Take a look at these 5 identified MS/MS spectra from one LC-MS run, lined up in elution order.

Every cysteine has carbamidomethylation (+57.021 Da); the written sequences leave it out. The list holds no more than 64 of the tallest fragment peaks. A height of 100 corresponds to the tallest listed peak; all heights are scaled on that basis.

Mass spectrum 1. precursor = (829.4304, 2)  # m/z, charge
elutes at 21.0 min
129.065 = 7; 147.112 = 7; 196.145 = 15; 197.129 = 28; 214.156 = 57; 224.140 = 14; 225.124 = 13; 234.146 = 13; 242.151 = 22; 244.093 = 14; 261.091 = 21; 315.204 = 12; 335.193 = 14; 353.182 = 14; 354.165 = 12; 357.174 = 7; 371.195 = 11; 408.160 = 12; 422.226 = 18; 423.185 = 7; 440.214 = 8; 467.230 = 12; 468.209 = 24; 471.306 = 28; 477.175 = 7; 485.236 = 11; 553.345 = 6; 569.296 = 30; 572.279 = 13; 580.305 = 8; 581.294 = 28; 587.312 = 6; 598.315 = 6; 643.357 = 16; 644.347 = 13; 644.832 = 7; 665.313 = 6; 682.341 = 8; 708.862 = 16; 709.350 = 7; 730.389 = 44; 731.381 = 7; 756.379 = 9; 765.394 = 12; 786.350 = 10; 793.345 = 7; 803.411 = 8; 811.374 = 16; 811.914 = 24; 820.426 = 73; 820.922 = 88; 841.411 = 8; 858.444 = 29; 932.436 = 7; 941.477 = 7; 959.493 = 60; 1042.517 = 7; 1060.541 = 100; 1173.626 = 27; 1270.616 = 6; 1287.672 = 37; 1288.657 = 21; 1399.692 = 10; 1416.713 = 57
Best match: QIENLTTQSGDRPAK (prob. 99%)
Calculated mass: 1656.8431 Da; Order not shown by the fragments: G10-D11, P13-A14
Interpreted peaks:
129.065 = 7 [n/a]; 147.112 = 7 [y1]; 196.145 = 15 [n/a]; 197.129 = 28 [n/a]; 214.156 = 57 [a2]; 224.140 = 14 [b2-H2O]; 225.124 = 13 [b2-NH3]; 234.146 = 13 [n/a]; 242.151 = 22 [b2]; 244.093 = 14 [internal EN]; 261.091 = 21 [n/a]; 315.204 = 12 [y3]; 335.193 = 14 [n/a]; 353.182 = 14 [b3-H2O]; 354.165 = 12 [b3-NH3]; 357.174 = 7 [n/a]; 371.195 = 11 [b3]; 408.160 = 12 [n/a]; 422.226 = 18 [n/a]; 423.185 = 7 [n/a]; 440.214 = 8 [n/a]; 467.230 = 12 [b4-H2O]; 468.209 = 24 [b4-NH3]; 471.306 = 28 [y4]; 477.175 = 7 [n/a]; 485.236 = 11 [b4]; 553.345 = 6 [n/a]; 569.296 = 30 [n/a]; 572.279 = 13 [n/a]; 580.305 = 8 [b5-H2O]; 581.294 = 28 [b5-NH3]; 587.312 = 6 [y11 2+]; 598.315 = 6 [b5]; 643.357 = 16 [y6]; 644.347 = 13 [y12 2+]; 644.832 = 7 [n/a]; 665.313 = 6 [n/a]; 682.341 = 8 [b6-NH3]; 708.862 = 16 [y13 2+]; 709.350 = 7 [n/a]; 730.389 = 44 [y7]; 731.381 = 7 [n/a]; 756.379 = 9 [b14 2+]; 765.394 = 12 [y14 2+]; 786.350 = 10 [n/a]; 793.345 = 7 [n/a]; 803.411 = 8 [n/a]; 811.374 = 16 [n/a]; 811.914 = 24 [n/a]; 820.426 = 73 [p-H2O 2+]; 820.922 = 88 [p-NH3 2+]; 841.411 = 8 [y8-NH3]; 858.444 = 29 [y8]; 932.436 = 7 [n/a]; 941.477 = 7 [y9-H2O]; 959.493 = 60 [y9]; 1042.517 = 7 [y10-H2O]; 1060.541 = 100 [y10]; 1173.626 = 27 [y11]; 1270.616 = 6 [n/a]; 1287.672 = 37 [y12]; 1288.657 = 21 [n/a]; 1399.692 = 10 [y13-NH3]; 1416.713 = 57 [y13]

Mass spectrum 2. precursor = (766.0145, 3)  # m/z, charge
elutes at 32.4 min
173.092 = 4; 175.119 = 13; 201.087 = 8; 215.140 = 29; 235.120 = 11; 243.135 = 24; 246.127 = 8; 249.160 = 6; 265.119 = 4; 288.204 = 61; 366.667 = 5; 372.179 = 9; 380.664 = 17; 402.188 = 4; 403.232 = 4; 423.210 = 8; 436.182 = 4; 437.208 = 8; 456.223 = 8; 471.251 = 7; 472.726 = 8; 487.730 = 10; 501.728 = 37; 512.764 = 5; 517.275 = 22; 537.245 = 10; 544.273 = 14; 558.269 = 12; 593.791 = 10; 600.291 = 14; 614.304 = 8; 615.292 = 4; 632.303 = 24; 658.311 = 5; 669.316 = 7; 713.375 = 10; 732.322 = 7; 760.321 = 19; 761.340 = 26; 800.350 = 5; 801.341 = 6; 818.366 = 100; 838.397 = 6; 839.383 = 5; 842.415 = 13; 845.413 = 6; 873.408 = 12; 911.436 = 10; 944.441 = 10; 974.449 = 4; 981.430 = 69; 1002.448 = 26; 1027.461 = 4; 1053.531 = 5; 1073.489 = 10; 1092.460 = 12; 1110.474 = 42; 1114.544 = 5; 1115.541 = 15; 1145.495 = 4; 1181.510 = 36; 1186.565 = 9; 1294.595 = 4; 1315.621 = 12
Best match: LEPHHVECIAEYGEDNDLR (prob. 99%)
Calculated mass: 2295.0226 Da; Order not shown by the fragments: L1-E2, P3-H5
Interpreted peaks:
173.092 = 4 [internal AE-CO]; 175.119 = 13 [y1]; 201.087 = 8 [internal AE]; 215.140 = 29 [a2]; 235.120 = 11 [internal PH]; 243.135 = 24 [b2]; 246.127 = 8 [n/a]; 249.160 = 6 [n/a]; 265.119 = 4 [n/a]; 288.204 = 61 [y2]; 366.667 = 5 [n/a]; 372.179 = 9 [internal PHH]; 380.664 = 17 [n/a]; 402.188 = 4 [n/a]; 403.232 = 4 [y3]; 423.210 = 8 [n/a]; 436.182 = 4 [n/a]; 437.208 = 8 [n/a]; 456.223 = 8 [n/a]; 471.251 = 7 [internal PHHV]; 472.726 = 8 [n/a]; 487.730 = 10 [n/a]; 501.728 = 37 [b8 2+]; 512.764 = 5 [n/a]; 517.275 = 22 [y4]; 537.245 = 10 [n/a]; 544.273 = 14 [n/a]; 558.269 = 12 [b9 2+]; 593.791 = 10 [b10 2+]; 600.291 = 14 [internal PHHVE]; 614.304 = 8 [b5]; 615.292 = 4 [n/a]; 632.303 = 24 [y5]; 658.311 = 5 [b11 2+]; 669.316 = 7 [n/a]; 713.375 = 10 [b6]; 732.322 = 7 [n/a]; 760.321 = 19 [internal PHHVEC]; 761.340 = 26 [y6]; 800.350 = 5 [y7-H2O]; 801.341 = 6 [y7-NH3]; 818.366 = 100 [y7]; 838.397 = 6 [n/a]; 839.383 = 5 [n/a]; 842.415 = 13 [b7]; 845.413 = 6 [n/a]; 873.408 = 12 [n/a]; 911.436 = 10 [n/a]; 944.441 = 10 [n/a]; 974.449 = 4 [a8]; 981.430 = 69 [y8]; 1002.448 = 26 [b8]; 1027.461 = 4 [y17 2+]; 1053.531 = 5 [n/a]; 1073.489 = 10 [n/a]; 1092.460 = 12 [y9-H2O]; 1110.474 = 42 [y9]; 1114.544 = 5 [n/a]; 1115.541 = 15 [b9]; 1145.495 = 4 [n/a]; 1181.510 = 36 [y10]; 1186.565 = 9 [b10]; 1294.595 = 4 [y11]; 1315.621 = 12 [b11]

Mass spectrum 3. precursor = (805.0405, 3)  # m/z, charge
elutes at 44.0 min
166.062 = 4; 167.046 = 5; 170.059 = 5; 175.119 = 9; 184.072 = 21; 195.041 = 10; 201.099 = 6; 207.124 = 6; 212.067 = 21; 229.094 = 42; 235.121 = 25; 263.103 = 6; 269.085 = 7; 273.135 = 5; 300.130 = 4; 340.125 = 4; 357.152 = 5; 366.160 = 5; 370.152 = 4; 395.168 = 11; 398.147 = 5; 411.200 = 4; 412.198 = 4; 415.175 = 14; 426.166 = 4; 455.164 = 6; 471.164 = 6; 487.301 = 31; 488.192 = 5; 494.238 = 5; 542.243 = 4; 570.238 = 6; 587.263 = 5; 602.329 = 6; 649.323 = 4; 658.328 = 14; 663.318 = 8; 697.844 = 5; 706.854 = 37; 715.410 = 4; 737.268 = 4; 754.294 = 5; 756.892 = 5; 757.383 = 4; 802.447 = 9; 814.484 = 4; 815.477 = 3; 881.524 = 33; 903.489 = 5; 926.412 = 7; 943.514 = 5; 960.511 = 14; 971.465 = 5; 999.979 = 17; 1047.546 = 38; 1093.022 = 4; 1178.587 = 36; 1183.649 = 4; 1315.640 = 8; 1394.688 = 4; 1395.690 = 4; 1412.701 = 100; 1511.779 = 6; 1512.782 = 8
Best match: NNWGGGNAMVPHMSGTSLDAQIR (prob. 99%)
Calculated mass: 2412.1063 Da; Order not shown by the fragments: G5-M9, A20-I22
Interpreted peaks:
166.062 = 4 [n/a]; 167.046 = 5 [n/a]; 170.059 = 5 [n/a]; 175.119 = 9 [y1]; 184.072 = 21 [n/a]; 195.041 = 10 [n/a]; 201.099 = 6 [a2]; 207.124 = 6 [internal PH-CO]; 212.067 = 21 [b2-NH3]; 229.094 = 42 [b2]; 235.121 = 25 [internal PH]; 263.103 = 6 [n/a]; 269.085 = 7 [n/a]; 273.135 = 5 [n/a]; 300.130 = 4 [internal GGNA]; 340.125 = 4 [n/a]; 357.152 = 5 [n/a]; 366.160 = 5 [internal PHM]; 370.152 = 4 [n/a]; 395.168 = 11 [n/a]; 398.147 = 5 [b3-NH3]; 411.200 = 4 [n/a]; 412.198 = 4 [n/a]; 415.175 = 14 [b3]; 426.166 = 4 [n/a]; 455.164 = 6 [b4-NH3]; 471.164 = 6 [n/a]; 487.301 = 31 [y4]; 488.192 = 5 [n/a]; 494.238 = 5 [n/a]; 542.243 = 4 [n/a]; 570.238 = 6 [n/a]; 587.263 = 5 [n/a]; 602.329 = 6 [y5]; 649.323 = 4 [y12-H2O 2+]; 658.328 = 14 [y12 2+]; 663.318 = 8 [n/a]; 697.844 = 5 [y13-H2O 2+]; 706.854 = 37 [y13 2+]; 715.410 = 4 [y6]; 737.268 = 4 [n/a]; 754.294 = 5 [b8-NH3]; 756.892 = 5 [n/a]; 757.383 = 4 [n/a]; 802.447 = 9 [y7]; 814.484 = 4 [n/a]; 815.477 = 3 [n/a]; 881.524 = 33 [n/a]; 903.489 = 5 [y8]; 926.412 = 7 [n/a]; 943.514 = 5 [n/a]; 960.511 = 14 [y9]; 971.465 = 5 [y19 2+]; 999.979 = 17 [y20 2+]; 1047.546 = 38 [y10]; 1093.022 = 4 [y21 2+]; 1178.587 = 36 [y11]; 1183.649 = 4 [n/a]; 1315.640 = 8 [y12]; 1394.688 = 4 [y13-H2O]; 1395.690 = 4 [y13-NH3]; 1412.701 = 100 [y13]; 1511.779 = 6 [y14]; 1512.782 = 8 [y14 isotope]

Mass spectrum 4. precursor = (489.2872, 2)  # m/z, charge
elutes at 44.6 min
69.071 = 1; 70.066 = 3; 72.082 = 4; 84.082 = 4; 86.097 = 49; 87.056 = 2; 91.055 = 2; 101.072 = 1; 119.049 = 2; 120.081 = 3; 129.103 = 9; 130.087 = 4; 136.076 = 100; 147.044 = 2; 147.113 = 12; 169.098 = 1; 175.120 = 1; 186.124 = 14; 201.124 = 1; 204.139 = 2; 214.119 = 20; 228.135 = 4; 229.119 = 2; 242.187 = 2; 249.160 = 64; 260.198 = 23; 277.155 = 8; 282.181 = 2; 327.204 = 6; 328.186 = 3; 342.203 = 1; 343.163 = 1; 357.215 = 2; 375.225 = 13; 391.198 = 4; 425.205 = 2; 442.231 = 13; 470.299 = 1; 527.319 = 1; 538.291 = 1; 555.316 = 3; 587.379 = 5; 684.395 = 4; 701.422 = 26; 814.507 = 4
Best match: YINVIDLK (prob. 99%)
Calculated mass: 976.5593 Da; Order not shown by the fragments: V4-I5
Interpreted peaks:
69.071 = 1 [n/a]; 70.066 = 3 [n/a]; 72.082 = 4 [immonium V]; 84.082 = 4 [immonium K-NH3]; 86.097 = 49 [immonium L/I]; 87.056 = 2 [immonium N]; 91.055 = 2 [n/a]; 101.072 = 1 [n/a]; 119.049 = 2 [n/a]; 120.081 = 3 [n/a]; 129.103 = 9 [y1-H2O]; 130.087 = 4 [y1-NH3]; 136.076 = 100 [immonium Y]; 147.044 = 2 [n/a]; 147.113 = 12 [y1]; 169.098 = 1 [n/a]; 175.120 = 1 [n/a]; 186.124 = 14 [internal NV-CO]; 201.124 = 1 [internal ID-CO]; 204.139 = 2 [n/a]; 214.119 = 20 [internal NV]; 228.135 = 4 [internal IN]; 229.119 = 2 [internal ID]; 242.187 = 2 [y2-H2O]; 249.160 = 64 [a2]; 260.198 = 23 [y2]; 277.155 = 8 [b2]; 282.181 = 2 [n/a]; 327.204 = 6 [internal INV]; 328.186 = 3 [internal VID]; 342.203 = 1 [internal IDL]; 343.163 = 1 [n/a]; 357.215 = 2 [y3-H2O]; 375.225 = 13 [y3]; 391.198 = 4 [b3]; 425.205 = 2 [n/a]; 442.231 = 13 [internal NVID]; 470.299 = 1 [y4-H2O]; 527.319 = 1 [n/a]; 538.291 = 1 [n/a]; 555.316 = 3 [n/a]; 587.379 = 5 [y5]; 684.395 = 4 [y6-NH3]; 701.422 = 26 [y6]; 814.507 = 4 [y7]

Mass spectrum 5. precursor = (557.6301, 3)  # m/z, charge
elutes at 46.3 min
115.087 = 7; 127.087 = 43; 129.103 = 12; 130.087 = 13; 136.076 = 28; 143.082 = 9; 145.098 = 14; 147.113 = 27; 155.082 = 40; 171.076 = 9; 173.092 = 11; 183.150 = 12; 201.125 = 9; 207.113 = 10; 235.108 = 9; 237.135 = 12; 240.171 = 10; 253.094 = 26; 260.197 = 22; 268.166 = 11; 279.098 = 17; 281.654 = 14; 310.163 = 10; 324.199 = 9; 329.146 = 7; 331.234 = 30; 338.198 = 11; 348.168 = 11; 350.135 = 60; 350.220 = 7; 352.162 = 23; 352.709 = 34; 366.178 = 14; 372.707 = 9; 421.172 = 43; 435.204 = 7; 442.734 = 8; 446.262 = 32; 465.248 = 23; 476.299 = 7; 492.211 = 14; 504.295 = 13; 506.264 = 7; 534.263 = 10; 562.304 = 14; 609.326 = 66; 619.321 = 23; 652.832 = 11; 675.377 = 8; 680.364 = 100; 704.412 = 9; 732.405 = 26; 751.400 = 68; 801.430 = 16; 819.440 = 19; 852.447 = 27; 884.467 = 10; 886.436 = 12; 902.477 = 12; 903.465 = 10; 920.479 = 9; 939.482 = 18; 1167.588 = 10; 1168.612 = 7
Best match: GPIVHDLSTAAYDAIK (prob. 99%)
Calculated mass: 1669.8675 Da; Order not shown by the fragments: G1-P2
Interpreted peaks:
115.087 = 7 [internal AA-CO]; 127.087 = 43 [a2]; 129.103 = 12 [y1-H2O]; 130.087 = 13 [y1-NH3]; 136.076 = 28 [immonium Y]; 143.082 = 9 [internal AA]; 145.098 = 14 [internal TA-CO]; 147.113 = 27 [y1]; 155.082 = 40 [b2]; 171.076 = 9 [n/a]; 173.092 = 11 [internal TA]; 183.150 = 12 [n/a]; 201.125 = 9 [internal LS]; 207.113 = 10 [internal AY-CO]; 235.108 = 9 [internal AY]; 237.135 = 12 [internal VH]; 240.171 = 10 [a3]; 253.094 = 26 [internal HD]; 260.197 = 22 [y2]; 268.166 = 11 [b3]; 279.098 = 17 [internal YD]; 281.654 = 14 [n/a]; 310.163 = 10 [b6 2+]; 324.199 = 9 [n/a]; 329.146 = 7 [n/a]; 331.234 = 30 [y3]; 338.198 = 11 [n/a]; 348.168 = 11 [n/a]; 350.135 = 60 [internal AYD]; 350.220 = 7 [internal IVH]; 352.162 = 23 [internal VHD]; 352.709 = 34 [n/a]; 366.178 = 14 [internal HDL]; 372.707 = 9 [n/a]; 421.172 = 43 [internal AAYD]; 435.204 = 7 [n/a]; 442.734 = 8 [n/a]; 446.262 = 32 [y4]; 465.248 = 23 [internal IVHD]; 476.299 = 7 [a5]; 492.211 = 14 [n/a]; 504.295 = 13 [b5]; 506.264 = 7 [n/a]; 534.263 = 10 [n/a]; 562.304 = 14 [internal PIVHD]; 609.326 = 66 [y5]; 619.321 = 23 [b6]; 652.832 = 11 [y12 2+]; 675.377 = 8 [n/a]; 680.364 = 100 [y6]; 704.412 = 9 [a7]; 732.405 = 26 [b7]; 751.400 = 68 [y7]; 801.430 = 16 [b8-H2O]; 819.440 = 19 [b8]; 852.447 = 27 [y8]; 884.467 = 10 [n/a]; 886.436 = 12 [n/a]; 902.477 = 12 [b9-H2O]; 903.465 = 10 [n/a]; 920.479 = 9 [b9]; 939.482 = 18 [y9]; 1167.588 = 10 [y11]; 1168.612 = 7 [n/a]

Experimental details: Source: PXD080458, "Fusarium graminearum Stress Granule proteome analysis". The sample is from Fusarium graminearum. Stress granule-enriched fraction separated by SDS-PAGE; bands excised and trypsin digested; EASY-nLC-1000 with PepMap C18, 90 min gradient; Q Exactive, positive mode, data-dependent top-10 HCD. Experimental condition: extract: stress granule-enriched fraction. Cleaved with trypsin. Spectra were acquired on Q Exactive.